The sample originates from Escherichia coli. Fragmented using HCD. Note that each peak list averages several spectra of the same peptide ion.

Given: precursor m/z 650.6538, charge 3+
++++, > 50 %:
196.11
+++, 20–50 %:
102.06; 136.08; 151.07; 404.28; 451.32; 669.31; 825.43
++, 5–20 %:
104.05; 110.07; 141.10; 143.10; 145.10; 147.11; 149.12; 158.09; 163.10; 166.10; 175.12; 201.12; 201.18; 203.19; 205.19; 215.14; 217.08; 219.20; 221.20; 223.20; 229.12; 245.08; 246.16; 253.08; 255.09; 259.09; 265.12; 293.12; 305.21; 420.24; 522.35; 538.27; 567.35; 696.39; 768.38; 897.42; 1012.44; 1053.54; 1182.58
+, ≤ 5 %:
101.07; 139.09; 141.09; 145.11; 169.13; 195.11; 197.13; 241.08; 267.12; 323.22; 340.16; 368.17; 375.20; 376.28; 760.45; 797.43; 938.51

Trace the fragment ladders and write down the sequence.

The precursor ion at m/z 650.6538 carries charge 3+, so its neutral mass is 1948.940 Da.

Reading from the C-terminal end, the y series starts at water plus a proton (19.018):
y1 175.12: +156.10 = R
y2 246.16: +71.04 = A
y3 375.20: +129.04 = E
y4 538.27: +163.07 = Y
y5 669.31: +131.04 = M
y6 768.38: +99.07 = V
y7 897.42: +129.04 = E
y8 1012.44: +115.02 = D
Gap from the last y ion to MH+: 937.51 = a gap that this step does not resolve

b ladder from the N-terminus, baseline proton = 1.007:
b1 404.28: +403.27 = V with the terminal +304.21
b2 567.35: +163.07 = Y
b3 696.39: +129.04 = E
b4 825.43: +129.04 = E
b5 938.51: +113.08 = L/I
b6 1053.54: +115.03 = D
b7 1182.58: +129.04 = E

The matching peptide is [+304.2054]-VYEEIDEVMYEAR; 1948.939 Da is its calculated mass. Note that the steps do not separate L from I.

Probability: 0.99
Peak annotations: {"imm E": 102.06, "imm M": 104.05, "imm Y": 136.08, "y1-NH3": 158.09, "y1": 175.12, "y2": 246.16, "intact tag": 305.21, "y3": 375.20, "a1": 376.28, "b1": 404.28, "y4": 538.27, "b2": 567.35, "y5": 669.31, "b3": 696.39, "y6": 768.38, "b4": 825.43, "y7": 897.42, "b5": 938.51, "y8": 1012.44, "b6": 1053.54, "b7": 1182.58}